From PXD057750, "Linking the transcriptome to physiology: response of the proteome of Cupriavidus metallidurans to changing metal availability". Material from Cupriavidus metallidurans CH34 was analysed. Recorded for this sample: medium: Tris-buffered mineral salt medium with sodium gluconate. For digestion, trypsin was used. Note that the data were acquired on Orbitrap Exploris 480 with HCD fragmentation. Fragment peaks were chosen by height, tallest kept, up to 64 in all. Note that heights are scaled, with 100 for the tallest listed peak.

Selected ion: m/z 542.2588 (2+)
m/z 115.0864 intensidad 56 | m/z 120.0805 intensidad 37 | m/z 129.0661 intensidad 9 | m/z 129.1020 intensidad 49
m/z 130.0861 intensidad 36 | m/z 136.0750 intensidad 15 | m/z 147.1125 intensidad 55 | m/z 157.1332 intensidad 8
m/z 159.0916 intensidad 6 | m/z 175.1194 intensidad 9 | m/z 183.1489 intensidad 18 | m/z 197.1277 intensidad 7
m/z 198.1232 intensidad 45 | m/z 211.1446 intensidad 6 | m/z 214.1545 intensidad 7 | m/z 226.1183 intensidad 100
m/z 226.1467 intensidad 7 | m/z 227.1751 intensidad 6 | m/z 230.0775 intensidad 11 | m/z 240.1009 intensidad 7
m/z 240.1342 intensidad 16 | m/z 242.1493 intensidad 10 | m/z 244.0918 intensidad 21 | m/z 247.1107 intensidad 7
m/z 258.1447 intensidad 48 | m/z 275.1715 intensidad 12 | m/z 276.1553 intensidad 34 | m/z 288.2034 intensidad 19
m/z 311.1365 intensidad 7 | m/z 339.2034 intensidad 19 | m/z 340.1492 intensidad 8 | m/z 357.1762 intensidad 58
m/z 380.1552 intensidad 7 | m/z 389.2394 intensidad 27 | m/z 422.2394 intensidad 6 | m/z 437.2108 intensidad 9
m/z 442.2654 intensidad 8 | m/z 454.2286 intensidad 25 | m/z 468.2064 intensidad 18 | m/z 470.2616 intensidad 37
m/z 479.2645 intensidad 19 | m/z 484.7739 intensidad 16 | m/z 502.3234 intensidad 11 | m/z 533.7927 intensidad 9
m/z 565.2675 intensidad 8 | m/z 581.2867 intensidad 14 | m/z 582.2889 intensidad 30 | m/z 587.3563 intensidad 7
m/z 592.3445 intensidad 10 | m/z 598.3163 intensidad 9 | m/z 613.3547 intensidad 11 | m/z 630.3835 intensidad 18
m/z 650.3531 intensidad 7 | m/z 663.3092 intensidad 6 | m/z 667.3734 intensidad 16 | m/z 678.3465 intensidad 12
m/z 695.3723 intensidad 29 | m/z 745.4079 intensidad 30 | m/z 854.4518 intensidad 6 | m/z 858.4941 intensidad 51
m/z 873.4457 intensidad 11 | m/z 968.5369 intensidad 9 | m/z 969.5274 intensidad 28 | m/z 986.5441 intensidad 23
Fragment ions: 147.1125: y1+ +K, 275.1715: y3+ +GA, 422.2394: y4+ +F, 479.2645: y5+ +G, 240.1342: y5++, 592.3445: y6+ +L, 230.0775: b2+ +ND, 129.1020: y1-H2O+, 130.0861: y1-NH3+, 258.1447: y3-NH3+, 120.0805: imm F
Leading candidate: NDDFLGFGAK
Probability: 99%
Competing matches: none in contention
Modified residues: none
Formula: C49H70N12O16
Monoisotopic mass: 1082.5033 Da
Precursor mass error: -0.2 ppm
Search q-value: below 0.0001
Protein: Elongation factor Ts (tsf, Q1LNF7)